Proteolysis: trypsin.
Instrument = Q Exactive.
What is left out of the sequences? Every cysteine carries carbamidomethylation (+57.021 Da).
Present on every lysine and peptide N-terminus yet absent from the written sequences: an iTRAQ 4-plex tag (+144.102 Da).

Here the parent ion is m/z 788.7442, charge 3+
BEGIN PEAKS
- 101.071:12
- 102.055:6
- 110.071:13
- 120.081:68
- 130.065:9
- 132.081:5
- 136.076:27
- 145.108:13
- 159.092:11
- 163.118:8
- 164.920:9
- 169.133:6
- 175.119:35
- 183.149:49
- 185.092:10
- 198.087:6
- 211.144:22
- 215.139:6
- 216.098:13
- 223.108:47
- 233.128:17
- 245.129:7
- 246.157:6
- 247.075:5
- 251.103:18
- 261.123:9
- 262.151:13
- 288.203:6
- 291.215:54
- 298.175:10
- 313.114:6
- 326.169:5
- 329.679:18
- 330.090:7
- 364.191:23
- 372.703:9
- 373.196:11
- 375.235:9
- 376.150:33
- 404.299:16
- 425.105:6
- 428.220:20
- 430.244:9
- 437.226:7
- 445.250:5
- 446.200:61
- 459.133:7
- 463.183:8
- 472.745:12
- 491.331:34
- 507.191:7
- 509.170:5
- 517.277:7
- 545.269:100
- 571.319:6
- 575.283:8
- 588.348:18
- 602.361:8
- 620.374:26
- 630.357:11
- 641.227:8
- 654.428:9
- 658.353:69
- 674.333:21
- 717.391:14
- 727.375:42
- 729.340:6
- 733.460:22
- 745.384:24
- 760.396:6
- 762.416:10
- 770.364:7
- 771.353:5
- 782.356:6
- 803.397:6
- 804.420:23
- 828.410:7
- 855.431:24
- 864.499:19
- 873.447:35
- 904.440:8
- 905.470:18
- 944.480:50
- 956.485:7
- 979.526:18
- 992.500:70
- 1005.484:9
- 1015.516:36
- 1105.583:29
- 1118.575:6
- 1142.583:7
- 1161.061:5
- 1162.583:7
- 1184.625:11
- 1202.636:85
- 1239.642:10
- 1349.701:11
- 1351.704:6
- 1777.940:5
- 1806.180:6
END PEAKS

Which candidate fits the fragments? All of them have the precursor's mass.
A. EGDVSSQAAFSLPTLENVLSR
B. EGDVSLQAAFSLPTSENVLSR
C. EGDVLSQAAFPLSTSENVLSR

Answer C: EGDVLSQAAFPLSTSENVLSR. Count of matched b and y ions: 7 for A, 16 for B and 19 for C.

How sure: near certain
Labelled peaks:
- 175.119: y1
- 262.151: y2
- 375.235: y3
- 588.348: y5
- 717.391: y6
- 804.420: y7
- 905.470: y8
- 992.500: y9
- 1105.583: y10
- 1202.636: y11
- 1349.701: y12
- 446.200: b3
- 545.269: b4
- 658.353: b5
- 745.384: b6
- 873.447: b7
- 944.480: b8
- 1015.516: b9
- 1162.583: b10
- 571.319: y5-NH3
- 1184.625: y11-H2O
- 727.375: b6-H2O
- 855.431: b7-H2O
- 246.157: a1
- 517.277: a4
- 630.357: a5
- 183.149: internal-PL-CO
- 198.087: internal-SQ-H2O
- 211.144: internal-PL
- 216.098: internal-SQ
- 245.129: internal-FP
- 298.175: internal-PLS
- 101.071: imm. Q
- 102.055: imm. E
- 120.081: imm. F
- 145.108: tag ion